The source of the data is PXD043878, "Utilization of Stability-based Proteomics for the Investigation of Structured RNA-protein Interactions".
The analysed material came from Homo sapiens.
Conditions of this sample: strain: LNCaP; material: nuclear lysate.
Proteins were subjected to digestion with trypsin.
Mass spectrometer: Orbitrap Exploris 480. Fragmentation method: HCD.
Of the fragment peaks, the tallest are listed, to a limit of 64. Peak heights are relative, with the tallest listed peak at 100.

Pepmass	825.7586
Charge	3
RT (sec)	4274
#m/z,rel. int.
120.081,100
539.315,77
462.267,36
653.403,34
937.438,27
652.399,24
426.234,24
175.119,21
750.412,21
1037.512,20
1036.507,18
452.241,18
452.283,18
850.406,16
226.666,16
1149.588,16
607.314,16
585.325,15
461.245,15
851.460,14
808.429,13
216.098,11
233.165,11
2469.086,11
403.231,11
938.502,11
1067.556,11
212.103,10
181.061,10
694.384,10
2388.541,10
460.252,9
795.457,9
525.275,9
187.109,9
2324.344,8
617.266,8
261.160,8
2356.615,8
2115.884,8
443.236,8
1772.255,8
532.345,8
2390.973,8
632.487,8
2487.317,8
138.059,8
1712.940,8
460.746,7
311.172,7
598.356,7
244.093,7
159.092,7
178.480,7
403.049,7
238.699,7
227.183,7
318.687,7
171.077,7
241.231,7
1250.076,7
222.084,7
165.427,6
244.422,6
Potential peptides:
* [TMTpro]-FSPNTSQFLLVSSWDTSVR: confident
PTMs: a TMTpro tag on the N-terminus
Chemical formula: C106[13C]7H172N26[15N]2O34
Calculated monoisotopic mass: 2474.2766 Da
Mass error: -9.1 ppm
Intensity explained: 48%
Backbone bonds with an ion: 10 of 18
Source protein: Mitotic checkpoint protein BUB3 (BUB3, O43684)
Residues: 22-40
Measured neutral mass: 2474.254 Da
Order not shown by the fragments: P3-N4, S6-L9, S13-D15, T16-V18
Marked peaks: F immonium = 120.081; b2 = 539.315; y4 = 462.267; y8 = 937.438; y1 = 175.119; b4 = 750.412; y9 13C = 1037.512; y9 = 1036.507; b1 = 452.283; y7 = 850.406; y10 = 1149.588; b5 = 851.460; NT internal = 216.098; FL-CO internal = 233.165; PN internal = 212.103; VS internal = 187.109; FL internal = 261.160; W immonium = 159.092